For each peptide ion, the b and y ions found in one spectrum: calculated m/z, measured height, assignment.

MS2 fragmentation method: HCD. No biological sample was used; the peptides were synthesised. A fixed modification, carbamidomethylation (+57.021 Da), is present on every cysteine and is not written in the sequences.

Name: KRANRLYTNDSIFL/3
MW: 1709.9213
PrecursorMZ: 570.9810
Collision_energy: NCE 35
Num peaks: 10
132.102 30 y1
279.170 47 y2
285.203 2 b2
502.293 1 b8^2+
559.315 5 b9^2+
616.828 100 b10^2+
660.344 97 b11^2+
716.886 63 b12^2+
790.421 26 b13^2+
791.920 2 y13^2+

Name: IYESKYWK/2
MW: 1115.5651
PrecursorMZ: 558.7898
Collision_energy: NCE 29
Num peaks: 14
147.113 11 y1
277.155 33 b2
333.192 11 y2
406.197 5 b3
420.716 4 y6^2+
496.255 15 y3
502.248 46 y7^2+
621.324 2 b5
624.350 6 y4
711.382 35 y5
784.388 4 b6
840.425 100 y6
970.467 3 b7
1003.488 67 y7

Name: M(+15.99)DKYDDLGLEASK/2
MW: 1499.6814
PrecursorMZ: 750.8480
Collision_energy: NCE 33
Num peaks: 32
147.113 46 y1
234.145 96 y2
263.070 47 b2
305.182 92 y3
391.165 26 b3
392.645 4 b6^2+
434.225 56 y4
449.187 2 b7^2+
477.697 10 b8^2+
534.239 10 b9^2+
547.309 15 y5
554.228 23 b4
555.769 2 y10^2+
598.761 11 b10^2+
604.330 60 y6
619.817 58 y11^2+
634.279 2 b11^2+
669.255 18 b5
677.330 17 y12^2+
677.795 1 b12^2+
717.414 55 y7
784.282 23 b6
832.441 37 y8
897.366 11 b7
947.468 68 y9
954.387 36 b8
1067.471 14 b9
1110.531 100 y10
1196.514 10 b10
1238.626 19 y11
1267.551 6 b11
1353.653 7 y12

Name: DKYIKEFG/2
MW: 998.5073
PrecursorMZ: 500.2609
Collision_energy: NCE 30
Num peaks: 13
223.108 53 y2
244.129 63 b2
352.150 7 y3
407.193 47 b3
442.747 50 y7^2+
462.745 16 b7^2+
480.245 86 y4
520.277 22 b4
593.329 67 y5
648.372 6 b5
756.393 100 y6
777.414 14 b6
924.483 2 b7

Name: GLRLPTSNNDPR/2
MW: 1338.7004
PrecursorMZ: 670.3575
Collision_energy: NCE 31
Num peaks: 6
175.119 6 y1
272.172 100 y2
327.214 3 b3
900.417 3 y8
1013.501 1 y9
1068.543 69 b10

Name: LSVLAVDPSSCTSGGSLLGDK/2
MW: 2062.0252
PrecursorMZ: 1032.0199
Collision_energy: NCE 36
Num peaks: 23
147.113 15 y1
201.123 40 b2
262.140 15 y2
300.192 100 b3
319.161 53 y3
413.276 16 b4
432.245 40 y4
484.313 16 b5
545.329 22 y5
632.361 22 y6
683.319 9 y14^2+
689.383 24 y7
740.833 2 y15^2+
746.404 40 y8
833.436 40 y9
934.484 22 y10
1094.515 16 y11
1181.547 20 y12
1268.579 15 y13
1365.631 87 y14
1480.658 18 y15
1579.727 4 y16
1650.764 4 y17